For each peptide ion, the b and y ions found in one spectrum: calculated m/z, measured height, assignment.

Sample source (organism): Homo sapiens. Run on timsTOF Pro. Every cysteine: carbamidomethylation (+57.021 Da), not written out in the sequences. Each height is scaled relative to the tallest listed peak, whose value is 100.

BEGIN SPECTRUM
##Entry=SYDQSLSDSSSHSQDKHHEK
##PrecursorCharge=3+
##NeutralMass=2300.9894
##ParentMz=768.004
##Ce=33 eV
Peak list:
1. 1107.99=26 = y19++
2. 1078.45=35 = b19++
3. 1026.45=28 = y18++
4. 1008.49=5 = y8+
5. 968.94=12 = y17++
6. 921.45=12 = y7+
7. 904.91=4 = y16++
8. 896.36=10 = b8+
9. 861.40=34 = y15++
10. 804.85=39 = y14++
11. 793.40=6 = y6+
12. 781.34=31 = b7+
13. 761.34=43 = y13++
14. 703.82=39 = y12++
15. 694.30=27 = b6+
16. 678.37=6 = y5+
17. 616.79=27 = y10++
18. 573.28=37 = y9++
19. 550.27=21 = y4+
20. 494.19=21 = b4+
21. 413.21=20 = y3+
22. 366.13=100 = b3+
23. 276.16=29 = y2+
24. 251.10=22 = b2+
END SPECTRUM

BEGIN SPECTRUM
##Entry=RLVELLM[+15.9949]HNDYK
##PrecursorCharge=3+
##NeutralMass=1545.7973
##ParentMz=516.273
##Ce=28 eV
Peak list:
1. 1049.51=17 = y8+
2. 871.51=20 = b7+
3. 823.34=12 = y6+
4. 724.47=42 = b6+
5. 700.85=17 = b11++
6. 676.30=32 = y5+
7. 639.31=17 = y10++
8. 619.32=47 = b10++
9. 611.39=57 = b5+
10. 561.81=22 = b9++
11. 539.25=11 = y4+
12. 525.26=14 = y8++
13. 504.79=40 = b8++
14. 498.30=100 = b4+
15. 425.20=23 = y3+
16. 369.26=28 = b3+
17. 362.74=28 = b6++
18. 310.18=19 = y2+
19. 270.19=20 = b2+
END SPECTRUM

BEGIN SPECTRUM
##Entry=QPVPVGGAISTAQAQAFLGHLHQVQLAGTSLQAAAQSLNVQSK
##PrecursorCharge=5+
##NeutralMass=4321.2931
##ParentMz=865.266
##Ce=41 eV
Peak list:
1. 1602.84=13 = y16+
2. 1357.74=12 = y13+
3. 1277.68=8 = b14+
4. 1268.67=6 = b25++
5. 1244.66=16 = y12+
6. 1206.65=16 = b13+
7. 1204.65=16 = b24++
8. 1196.65=24 = y23++
9. 1155.11=18 = b23++
10. 1116.60=11 = y11+
11. 1078.59=10 = b12+
12. 1045.56=14 = y10+
13. 1007.55=10 = b11+
14. 1007.55=9 = y20++
15. 974.53=53 = y9+
16. 966.01=16 = b20++
17. 958.02=17 = y19++
18. 906.50=10 = b10+
19. 903.49=20 = y8+
20. 837.44=20 = y17++
21. 819.47=28 = b9+
22. 775.43=100 = y7+
23. 773.42=28 = y15++
24. 722.89=20 = y14++
25. 706.39=30 = b8+
26. 688.40=29 = y6+
27. 635.35=21 = b7+
28. 622.83=41 = y12++
29. 575.31=64 = y5+
30. 558.80=22 = y11++
31. 523.29=26 = y10++
32. 521.31=17 = b5+
33. 487.77=26 = y9++
34. 461.27=27 = y4+
35. 452.25=23 = y8++
36. 362.20=46 = y3+
37. 325.19=59 = b3+
38. 234.14=19 = y2+
39. 226.12=8 = b2+
END SPECTRUM

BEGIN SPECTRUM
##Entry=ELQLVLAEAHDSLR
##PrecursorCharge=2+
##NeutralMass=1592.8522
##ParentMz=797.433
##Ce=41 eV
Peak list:
1. 1223.67=23 = y11+
2. 1219.63=4 = b11+
3. 1110.59=16 = y10+
4. 1011.52=57 = y9+
5. 898.44=100 = y8+
6. 896.51=12 = b8+
7. 827.40=29 = y7+
8. 767.47=17 = b7+
9. 698.36=33 = y6+
10. 696.43=20 = b6+
11. 627.32=40 = y5+
12. 583.34=39 = b5+
13. 490.26=9 = y4+
14. 484.28=32 = b4+
15. 375.24=37 = y3+
16. 371.19=73 = b3+
17. 243.13=27 = b2+
END SPECTRUM

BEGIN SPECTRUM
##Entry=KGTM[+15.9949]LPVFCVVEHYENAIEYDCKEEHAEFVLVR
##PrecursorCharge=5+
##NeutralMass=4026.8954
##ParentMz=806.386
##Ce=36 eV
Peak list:
1. 1256.58=17 = b21++
2. 1228.63=23 = y10+
3. 1117.53=18 = b19++
4. 1111.53=27 = y18++
5. 1099.59=7 = y9+
6. 1054.51=54 = y17++
7. 1053.01=41 = b18++
8. 1050.51=7 = b9+
9. 996.47=20 = b17++
10. 962.45=73 = y15++
11. 960.95=23 = b16++
12. 903.93=37 = b15++
13. 897.93=100 = y14++
14. 890.48=53 = b8+
15. 839.41=46 = b14++
16. 833.49=37 = y7+
17. 816.40=44 = y13++
18. 762.45=16 = y6+
19. 758.88=33 = y12++
20. 743.41=50 = b7+
21. 633.41=81 = y5+
22. 614.82=51 = y10++
23. 547.29=30 = b5+
24. 486.34=44 = y4+
25. 434.21=21 = b4+
26. 387.27=28 = y3+
27. 372.21=55 = b7++
28. 274.19=66 = y2+
END SPECTRUM

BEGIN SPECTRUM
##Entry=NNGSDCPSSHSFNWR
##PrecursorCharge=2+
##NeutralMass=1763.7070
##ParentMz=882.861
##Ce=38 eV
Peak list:
1. 1290.48=39 = b12+
2. 1117.52=49 = y9+
3. 933.43=39 = y7+
4. 846.40=55 = y6+
5. 709.34=52 = y5+
6. 488.17=100 = b5+
7. 373.15=69 = b4+
8. 361.20=67 = y2+
END SPECTRUM

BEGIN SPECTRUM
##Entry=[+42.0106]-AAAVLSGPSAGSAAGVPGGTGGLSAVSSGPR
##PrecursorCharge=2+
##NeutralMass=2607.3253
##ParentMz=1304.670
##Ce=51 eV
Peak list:
1. 1597.83=12 = y19+
2. 1526.79=5 = y18+
3. 1455.76=5 = y17+
4. 1398.73=17 = y16+
5. 1309.67=23 = b16+
6. 1299.67=72 = y15+
7. 1210.61=26 = b15+
8. 1202.61=20 = y14+
9. 1153.58=6 = b14+
10. 1145.59=5 = y13+
11. 1088.57=30 = y12+
12. 1082.55=18 = b13+
13. 1011.51=16 = b12+
14. 987.52=10 = y11+
15. 930.50=10 = y10+
16. 924.48=23 = b11+
17. 867.46=36 = b10+
18. 796.42=13 = b9+
19. 760.39=33 = y8+
20. 709.39=21 = b8+
21. 673.36=14 = y7+
22. 612.34=41 = b7+
23. 602.33=29 = y6+
24. 555.31=41 = b6+
25. 503.26=81 = y5+
26. 468.28=56 = b5+
27. 416.23=33 = y4+
28. 355.20=100 = b4+
29. 329.19=44 = y3+
30. 272.17=36 = y2+
31. 256.13=47 = b3+
END SPECTRUM